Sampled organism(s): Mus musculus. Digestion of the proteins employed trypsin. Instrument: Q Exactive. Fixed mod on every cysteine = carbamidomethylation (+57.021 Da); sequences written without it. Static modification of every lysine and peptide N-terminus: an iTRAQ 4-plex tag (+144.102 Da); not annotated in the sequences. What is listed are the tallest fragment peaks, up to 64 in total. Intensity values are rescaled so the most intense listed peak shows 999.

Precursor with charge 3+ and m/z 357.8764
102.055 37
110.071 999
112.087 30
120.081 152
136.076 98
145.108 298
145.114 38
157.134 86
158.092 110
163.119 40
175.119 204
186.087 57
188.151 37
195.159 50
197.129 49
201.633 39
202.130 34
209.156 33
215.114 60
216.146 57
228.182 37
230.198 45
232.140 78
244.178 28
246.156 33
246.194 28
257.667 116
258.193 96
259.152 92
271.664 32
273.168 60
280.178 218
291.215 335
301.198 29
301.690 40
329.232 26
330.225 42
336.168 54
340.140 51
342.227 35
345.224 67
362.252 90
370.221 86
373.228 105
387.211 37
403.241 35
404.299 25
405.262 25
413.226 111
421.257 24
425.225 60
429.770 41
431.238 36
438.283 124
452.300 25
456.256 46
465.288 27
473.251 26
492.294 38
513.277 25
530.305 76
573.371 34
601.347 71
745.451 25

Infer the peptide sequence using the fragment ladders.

Taking the precursor at m/z 357.8764 with its charge of 3+, we get a neutral mass of 1070.607 Da.

y series, read from the C-terminus, starting from water plus a proton (19.018):
y1 175.119: +156.101 = R
y2 232.140: +57.021 = G
y3 345.224: +113.084 = L/I
y5 530.305: +185.081 = possibly A + N, or G + Q (order not shown)
MH+ minus the last y ion: 541.31 = a gap (residues unknown)

The b series is read from the N-terminus and starts from a proton (1.007):
b1 258.193: +257.186 = L/I with the terminal +144.10
b2 405.262: +147.069 = F

Across the two ladders, b 405.262 to the complement of y 530.305: 137.05 = H

Putting the steps together: LFH[185.081]LGR. This is not a full sequence. L is written for L/I.

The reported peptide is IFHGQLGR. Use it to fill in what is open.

GQ weighs 185.080, for the gap of 185.081.
Whole peptide: calculated 1070.611 Da, measured 1070.607.

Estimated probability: 98%
Peaks accounted for: {"imm. H": 110.071, "imm. R-17": 112.087, "imm. F": 120.081, "cleaved tag": 145.108, "y1-17": 158.092, "y1": 175.119, "y2-17": 215.114, "a1": 230.198, "y2": 232.140, "b1": 258.193, "b3^2": 271.664, "y3": 345.224, "b2": 405.262, "y4-17": 456.256, "y5-17": 513.277, "y5": 530.305}